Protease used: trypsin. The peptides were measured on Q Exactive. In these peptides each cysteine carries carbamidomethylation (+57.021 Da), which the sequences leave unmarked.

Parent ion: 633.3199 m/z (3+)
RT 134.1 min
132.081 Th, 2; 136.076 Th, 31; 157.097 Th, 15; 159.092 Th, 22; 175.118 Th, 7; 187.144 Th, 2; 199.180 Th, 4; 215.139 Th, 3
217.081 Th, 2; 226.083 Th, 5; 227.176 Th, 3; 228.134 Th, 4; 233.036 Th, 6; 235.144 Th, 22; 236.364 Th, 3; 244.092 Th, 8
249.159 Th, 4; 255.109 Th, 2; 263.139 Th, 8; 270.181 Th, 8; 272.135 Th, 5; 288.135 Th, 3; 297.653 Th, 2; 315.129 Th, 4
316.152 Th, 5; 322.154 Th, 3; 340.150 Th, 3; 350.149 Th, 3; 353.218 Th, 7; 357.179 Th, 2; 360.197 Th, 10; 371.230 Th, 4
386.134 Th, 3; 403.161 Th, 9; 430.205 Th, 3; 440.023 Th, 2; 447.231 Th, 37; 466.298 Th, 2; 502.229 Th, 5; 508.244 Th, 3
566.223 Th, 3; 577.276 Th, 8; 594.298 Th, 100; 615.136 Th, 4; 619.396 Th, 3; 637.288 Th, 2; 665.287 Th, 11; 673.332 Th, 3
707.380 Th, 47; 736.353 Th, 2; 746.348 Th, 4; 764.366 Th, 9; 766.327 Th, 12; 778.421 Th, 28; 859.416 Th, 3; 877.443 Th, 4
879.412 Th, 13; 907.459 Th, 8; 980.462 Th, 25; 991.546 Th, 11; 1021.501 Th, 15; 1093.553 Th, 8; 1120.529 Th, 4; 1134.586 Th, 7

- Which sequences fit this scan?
  VYWTDVLNEAIFSANR (confidence 0.99)

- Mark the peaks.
  175.118 -> y1 | 360.197 -> y3 | 447.231 -> y4 | 594.298 -> y5 | 297.653 -> y5²⁺ | 707.380 -> y6 | 778.421 -> y7 | 907.459 -> y8 | 1021.501 -> y9 | 1134.586 -> y10 | 263.139 -> b2 | 665.287 -> b5 | 764.366 -> b6 | 877.443 -> b7 | 1120.529 -> b9 | 272.135 -> y2-NH3 | 430.205 -> y4-NH3 | 577.276 -> y5-NH3 | 746.348 -> b6-H2O | 235.144 -> a2 | 217.081 -> int. TD | 226.083 -> int. NE-H2O | 228.134 -> int. LN | 244.092 -> int. NE | 288.135 -> int. WT | 315.129 -> int. NEA | 316.152 -> int. TDV | 322.154 -> int. YW-CO | 350.149 -> int. YW | 357.179 -> int. LNE | 403.161 -> int. WTD | 502.229 -> int. WTDV | 566.223 -> int. YWTD | 136.076 -> immonium Y | 159.092 -> immonium W

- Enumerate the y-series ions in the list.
  y1, y3, y4, y5, y6, y7, y8, y9 and y10.

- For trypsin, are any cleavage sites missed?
  None were missed.

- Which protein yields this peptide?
  Low-density lipoprotein receptor (Ldlr, P35952), residues 618 to 633.

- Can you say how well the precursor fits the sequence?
  Against the calculated m/z of 633.3196, the error is +0.5 ppm.